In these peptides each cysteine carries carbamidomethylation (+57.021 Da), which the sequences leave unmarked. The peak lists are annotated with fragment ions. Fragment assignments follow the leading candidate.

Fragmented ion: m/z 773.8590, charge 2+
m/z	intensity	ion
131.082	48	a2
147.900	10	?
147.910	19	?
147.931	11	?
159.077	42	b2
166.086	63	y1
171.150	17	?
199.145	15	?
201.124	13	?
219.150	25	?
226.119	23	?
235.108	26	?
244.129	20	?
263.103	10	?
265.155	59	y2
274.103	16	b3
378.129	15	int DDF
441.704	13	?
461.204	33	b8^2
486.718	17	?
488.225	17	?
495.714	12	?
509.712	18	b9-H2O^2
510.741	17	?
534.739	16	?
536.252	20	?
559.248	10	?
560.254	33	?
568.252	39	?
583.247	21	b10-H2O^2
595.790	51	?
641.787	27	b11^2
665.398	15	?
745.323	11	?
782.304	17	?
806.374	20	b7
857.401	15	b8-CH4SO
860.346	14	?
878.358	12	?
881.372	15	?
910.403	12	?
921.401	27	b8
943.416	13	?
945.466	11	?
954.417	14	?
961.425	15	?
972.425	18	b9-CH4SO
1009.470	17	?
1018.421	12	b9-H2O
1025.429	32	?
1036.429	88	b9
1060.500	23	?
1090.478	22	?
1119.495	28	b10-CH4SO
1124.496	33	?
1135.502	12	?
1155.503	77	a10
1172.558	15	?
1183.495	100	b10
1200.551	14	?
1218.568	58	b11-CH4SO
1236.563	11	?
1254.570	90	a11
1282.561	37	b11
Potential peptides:
1. SADKKM(+15.99)EDDFVVF, 99%
PTMs: oxidation on M6; Chemical formula: C68H103N15O24S; Monoisotopic mass: 1545.7021 Da; Cleavages seen: 8 of 12; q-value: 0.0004; Organism: Caenorhabditis elegans; Observed mass: 1545.703 Da; Order taken from the database: S1-A2, K4-E7

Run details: Origin (species): Caenorhabditis elegans. The sample: strain: syp-4::ha(ie29); gfp::cosa-1(meIs8); genotype: HA-tagged SYP-4, GFP-tagged COSA-1; material: meiotic nuclei from germline; time: young adult (48 hours after L1); medium: peptone-enriched nematode growth medium with E. coli OP50; treatment: bait: anti-HA antibody (SYP-4::HA); extract: anti-HA immunoprecipitation, in-gel digestion. Protein cleavage by chymotrypsin.